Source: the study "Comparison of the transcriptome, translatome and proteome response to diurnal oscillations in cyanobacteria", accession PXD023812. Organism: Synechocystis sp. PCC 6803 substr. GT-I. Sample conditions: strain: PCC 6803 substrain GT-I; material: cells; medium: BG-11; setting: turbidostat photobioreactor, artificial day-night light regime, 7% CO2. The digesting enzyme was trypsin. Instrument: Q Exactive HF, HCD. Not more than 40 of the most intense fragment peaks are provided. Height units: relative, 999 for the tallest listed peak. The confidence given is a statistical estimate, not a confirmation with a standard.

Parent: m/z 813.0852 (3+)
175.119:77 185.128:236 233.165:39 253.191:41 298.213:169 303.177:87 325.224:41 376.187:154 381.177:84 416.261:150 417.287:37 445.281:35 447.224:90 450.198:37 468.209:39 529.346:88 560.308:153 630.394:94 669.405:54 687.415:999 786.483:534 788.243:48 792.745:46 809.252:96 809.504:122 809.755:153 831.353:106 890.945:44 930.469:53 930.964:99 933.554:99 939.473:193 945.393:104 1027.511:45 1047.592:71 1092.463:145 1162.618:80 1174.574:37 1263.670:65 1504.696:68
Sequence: IALFDPPGESFTDNFVGTLIQR [near certain, 99%]
Modified residues: none
Matched intensity: 80%
Bond coverage: 17 of 21
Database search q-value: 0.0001
Organism: Synechocystis sp.
Observed mass: 2436.234 Da
Order not shown by the fragments: I1-A2, P7-S10
Ion assignments: y1 at 175.119, b2 at 185.128, b3 at 298.213, y2 at 303.177, LFD internal at 376.187, PPGE internal at 381.177, y3 at 416.261, a4 at 417.287, b4 at 445.281, ALFD internal at 447.224, PPGES internal at 468.209, y4 at 529.346, b5 at 560.308, y5 at 630.394, y6-H2O at 669.405, y6 at 687.415, y7 at 786.483, y16++ at 890.945, y17-H2O++ at 930.469, y17-NH3++ at 930.964, y8 at 933.554, y17++ at 939.473, b10 at 1027.511, y9 at 1047.592, y10 at 1162.618, b11 at 1174.574, y11 at 1263.670, b14 at 1504.696